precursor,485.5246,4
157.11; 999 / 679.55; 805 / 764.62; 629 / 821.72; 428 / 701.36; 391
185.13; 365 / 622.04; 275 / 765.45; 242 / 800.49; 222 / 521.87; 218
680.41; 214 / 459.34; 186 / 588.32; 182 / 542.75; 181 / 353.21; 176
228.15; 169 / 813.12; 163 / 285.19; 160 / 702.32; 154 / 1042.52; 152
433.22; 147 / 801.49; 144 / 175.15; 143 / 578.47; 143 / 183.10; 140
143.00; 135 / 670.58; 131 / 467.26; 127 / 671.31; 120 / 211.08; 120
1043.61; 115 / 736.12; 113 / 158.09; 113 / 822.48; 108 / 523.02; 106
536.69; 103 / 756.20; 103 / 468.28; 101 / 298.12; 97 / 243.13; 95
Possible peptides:
  AILNGIDSINKVLEHFR - secure, 99%
Modifications: none | Species: Mus musculus | Measured neutral mass: 1938.069 Da | Order not shown by the fragments: A1-I2, N10-K11, H15-F16
Matched peaks: 157.11 a2 or y1-H2O, 175.15 y1, 185.13 b2, 298.12 b3, 459.34 y3, 521.87 y8 2+, 578.47 y9 2+, 588.32 y4, 622.04 y10 2+, 670.58 y11-H2O 2+, 679.55 y11 2+, 701.36 y5, 702.32 y5 M+1, 736.12 y12 2+, 764.62 y13 2+, 800.49 y6, 801.49 y6 M+1, 821.72 y14 2+, 1042.52 y8, 1043.61 y8 M+1

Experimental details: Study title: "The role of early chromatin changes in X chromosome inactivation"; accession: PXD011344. The sample was taken from Mus musculus. The study examines the order of chromatin and transcription changes during X chromosome loss of activity, induced by doxycycline-driven Xist expression in female mouse embryonic stem cells. To find HDAC3 interaction partners, anti-FLAG immunoprecipitations from endogenously 3xFLAG-tagged HDAC3 cells were compared with untagged parental cells by label-free mass spectrometry, in five replicates each. Sample conditions: strain: TX1072 female embryonic stem cell line or derived clone; material: embryonic stem cell nuclear extract; extract: anti-FLAG immunoprecipitation, on-bead digest. Proteins were subjected to digestion with trypsin. MS/MS on Orbitrap Fusion, fragmentation by HCD. The fragment scans are low resolution (about ±0.5 m/z).